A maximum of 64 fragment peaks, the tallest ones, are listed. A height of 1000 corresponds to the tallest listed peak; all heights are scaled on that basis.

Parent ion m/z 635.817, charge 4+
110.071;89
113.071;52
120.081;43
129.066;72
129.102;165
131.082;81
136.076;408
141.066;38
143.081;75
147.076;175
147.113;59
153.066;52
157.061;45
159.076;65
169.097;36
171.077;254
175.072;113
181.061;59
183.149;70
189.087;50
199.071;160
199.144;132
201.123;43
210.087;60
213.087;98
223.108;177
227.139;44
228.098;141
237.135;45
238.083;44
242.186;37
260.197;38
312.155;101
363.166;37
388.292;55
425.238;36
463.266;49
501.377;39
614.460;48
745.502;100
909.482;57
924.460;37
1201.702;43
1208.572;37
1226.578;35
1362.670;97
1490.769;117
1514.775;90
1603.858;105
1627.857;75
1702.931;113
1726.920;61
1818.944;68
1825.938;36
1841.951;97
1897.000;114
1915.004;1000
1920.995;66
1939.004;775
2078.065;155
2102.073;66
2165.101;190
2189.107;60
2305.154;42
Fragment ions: nothing assigned
Possible identities: none found

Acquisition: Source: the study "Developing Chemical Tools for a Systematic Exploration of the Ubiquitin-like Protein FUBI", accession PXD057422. Organism of origin: Homo sapiens. Sample conditions: strain: HEK293T; material: cell lysate pulldown; extract: neutravidin affinity pulldown. The protein sample was treated with trypsin for digestion. Recorded on Orbitrap Exploris 480. These are deconvoluted peaks, so an ion of higher charge, the precursor included, can appear at its 1+ m/z.